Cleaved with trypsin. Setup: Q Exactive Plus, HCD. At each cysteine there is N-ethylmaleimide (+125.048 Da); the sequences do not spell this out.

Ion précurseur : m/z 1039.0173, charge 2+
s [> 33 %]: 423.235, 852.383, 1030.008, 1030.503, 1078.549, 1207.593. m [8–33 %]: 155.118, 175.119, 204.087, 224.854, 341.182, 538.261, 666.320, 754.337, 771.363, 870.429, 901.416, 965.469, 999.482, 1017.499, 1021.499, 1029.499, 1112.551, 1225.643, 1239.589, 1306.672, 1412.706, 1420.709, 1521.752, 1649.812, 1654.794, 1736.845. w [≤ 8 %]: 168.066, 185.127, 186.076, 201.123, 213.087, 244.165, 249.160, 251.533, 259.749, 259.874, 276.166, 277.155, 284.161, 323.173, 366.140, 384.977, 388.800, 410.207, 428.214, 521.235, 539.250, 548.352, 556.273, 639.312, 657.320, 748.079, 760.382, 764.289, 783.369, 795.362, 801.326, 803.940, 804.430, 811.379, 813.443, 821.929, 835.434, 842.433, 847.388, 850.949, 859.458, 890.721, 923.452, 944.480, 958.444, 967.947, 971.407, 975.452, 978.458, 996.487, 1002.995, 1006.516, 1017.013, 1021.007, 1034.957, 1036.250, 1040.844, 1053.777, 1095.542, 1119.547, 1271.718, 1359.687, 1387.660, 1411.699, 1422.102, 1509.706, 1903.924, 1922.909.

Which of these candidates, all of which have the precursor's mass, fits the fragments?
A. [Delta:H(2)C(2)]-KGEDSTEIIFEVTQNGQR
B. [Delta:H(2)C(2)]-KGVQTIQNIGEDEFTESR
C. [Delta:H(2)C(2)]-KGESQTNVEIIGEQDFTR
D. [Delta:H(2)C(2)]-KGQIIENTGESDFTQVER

C ([Delta:H(2)C(2)]-KGESQTNVEIIGEQDFTR).

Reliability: 90%
Matched peaks: b1 = 155.118, y1 = 175.119, y2 = 276.166, b3-18 = 323.173, b3 = 341.182, b4-18 = 410.207, y3 = 423.235, b4 = 428.214, y4-17 = 521.235, y4 = 538.261, b5-17 = 539.250, b5 = 556.273, b6-18 = 639.312, b6 = 657.320, y5 = 666.320, b7-17 = 754.337, b7 = 771.363, y6 = 795.362, a8 = 842.433, y7 = 852.383, b8 = 870.429, y8 = 965.469, b9 = 999.482, precursor-18^2 = 1030.008, precursor-17^2 = 1030.503, y9 = 1078.549, b10 = 1112.551, y10 = 1207.593, b11 = 1225.643, y11 = 1306.672, b13 = 1411.699, y12 = 1420.709, y13 = 1521.752, y14 = 1649.812, b15 = 1654.794, y15 = 1736.845, y17 = 1922.909